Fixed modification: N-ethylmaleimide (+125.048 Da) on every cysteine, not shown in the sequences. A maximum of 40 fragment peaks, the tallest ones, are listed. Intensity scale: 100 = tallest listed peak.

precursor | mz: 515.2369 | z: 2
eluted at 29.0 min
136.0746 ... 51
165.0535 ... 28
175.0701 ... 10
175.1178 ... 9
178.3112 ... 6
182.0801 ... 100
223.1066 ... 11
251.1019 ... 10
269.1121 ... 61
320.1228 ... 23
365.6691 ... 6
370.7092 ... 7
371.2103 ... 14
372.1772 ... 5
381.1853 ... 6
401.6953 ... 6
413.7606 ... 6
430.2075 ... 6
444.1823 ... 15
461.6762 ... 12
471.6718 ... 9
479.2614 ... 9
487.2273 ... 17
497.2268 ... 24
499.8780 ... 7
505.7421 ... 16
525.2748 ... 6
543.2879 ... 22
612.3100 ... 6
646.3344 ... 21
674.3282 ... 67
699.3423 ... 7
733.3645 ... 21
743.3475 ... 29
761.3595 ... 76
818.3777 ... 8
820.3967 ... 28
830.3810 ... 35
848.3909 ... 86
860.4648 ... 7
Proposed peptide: VWGSPFSSY
Confidence in the match: probable
Not ruled out: none
Calculated monoisotopic mass: 1028.4603 Da | Matched intensity: 67% | Bonds covered: 4 of 8 | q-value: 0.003 | Source protein: FGENESH: predicted gene_9.72 protein (FGENESH: predicted gene_9.72, A0A0K3CKB1) | Position in protein: 1468-1476 | Stretches of unproven order: V1-S4, P5-F6
Peak assignments:
182.0801 → y1
269.1121 → y2
430.2075 → b4
674.3282 → b6
761.3595 → b7
848.3909 → b8
251.1019 → y2-H2O
743.3475 → b7-H2O
830.3810 → b8-H2O
646.3344 → a6
733.3645 → a7
820.3967 → a8
175.0701 → internal SS
136.0746 → Imm-Y

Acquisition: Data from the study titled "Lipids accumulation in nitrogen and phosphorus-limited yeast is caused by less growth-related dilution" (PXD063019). The study's record names Yarrowia lipolytica and Rhodotorula toruloides. Recorded for this sample: strain: IFO0880; material: cells; method: label-free data-dependent acquisition, Orbitrap Fusion Lumos. Enzyme used for proteolysis: trypsin. Fragmentation = HCD.